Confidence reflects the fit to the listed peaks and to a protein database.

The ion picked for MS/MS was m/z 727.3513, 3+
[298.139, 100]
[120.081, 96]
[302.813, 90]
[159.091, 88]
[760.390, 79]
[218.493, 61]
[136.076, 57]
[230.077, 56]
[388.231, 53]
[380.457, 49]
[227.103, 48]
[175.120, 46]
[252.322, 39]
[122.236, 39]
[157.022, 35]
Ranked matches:
1. NDYGVPEALQFWSVADNVR (low)
Fragment annotation:
F immonium 120.081
Y immonium 136.076
W immonium 159.091
y1 175.120
internal PE 227.103
b2 230.077
internal PEA 298.139
y3 388.231
y7 760.390

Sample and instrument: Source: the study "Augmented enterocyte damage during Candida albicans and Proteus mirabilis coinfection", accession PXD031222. The study's record names Candida albicans and Proteus mirabilis HI4320. Sample conditions: strain: HI4320; medium: KBM cell culture medium; treatment: none (unconditioned medium); time: 5 h. The enzyme used for digestion was trypsin. Instrument = Q Exactive HF.